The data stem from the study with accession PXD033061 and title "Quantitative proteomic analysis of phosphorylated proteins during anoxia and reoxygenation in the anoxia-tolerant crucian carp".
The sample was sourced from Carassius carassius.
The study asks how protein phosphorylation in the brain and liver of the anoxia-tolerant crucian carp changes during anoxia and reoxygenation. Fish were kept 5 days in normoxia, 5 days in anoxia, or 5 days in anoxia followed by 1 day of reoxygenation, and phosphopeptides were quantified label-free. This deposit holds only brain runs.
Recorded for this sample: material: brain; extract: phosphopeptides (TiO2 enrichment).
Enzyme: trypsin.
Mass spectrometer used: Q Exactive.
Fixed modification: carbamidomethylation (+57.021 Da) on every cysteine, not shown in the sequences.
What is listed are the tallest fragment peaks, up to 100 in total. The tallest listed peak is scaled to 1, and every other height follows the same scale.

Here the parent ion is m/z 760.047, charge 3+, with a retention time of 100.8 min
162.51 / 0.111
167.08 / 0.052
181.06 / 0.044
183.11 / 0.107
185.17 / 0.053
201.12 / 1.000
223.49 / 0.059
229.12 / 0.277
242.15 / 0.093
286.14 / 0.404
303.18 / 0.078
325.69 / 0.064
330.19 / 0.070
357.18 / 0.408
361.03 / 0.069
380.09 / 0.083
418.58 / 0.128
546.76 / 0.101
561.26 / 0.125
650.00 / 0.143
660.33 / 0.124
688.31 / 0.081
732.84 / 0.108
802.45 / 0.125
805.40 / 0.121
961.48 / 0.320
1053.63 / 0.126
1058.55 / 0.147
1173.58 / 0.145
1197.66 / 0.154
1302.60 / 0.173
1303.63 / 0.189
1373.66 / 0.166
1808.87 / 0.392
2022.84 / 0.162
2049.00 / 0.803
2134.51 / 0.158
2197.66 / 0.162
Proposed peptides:
1) DLGAIAQVHAEN(+0.98)GDIIVEEQR (almost certain, 98%)
Chemical formula: C96H156N28O36 | Calculated monoisotopic mass: 2277.1237 Da | Measured neutral mass: 2277.119 Da | Residues whose order the peaks leave open: D1-L2, A6-Q7, V8-H9, G13-I16, Q20-R21
Ion assignments: 303.18 y2, 561.26 y4, 660.33 y5, 1058.55 y9, 1173.58 y10, 1302.60 y11, 1373.66 y12, 805.40 y14++, 1808.87 y16, 961.48 y17++, 229.12 b2, 286.14 b3, 357.18 b4, 688.31 b14-NH3++, 201.12 a2, 242.15 internal-LGA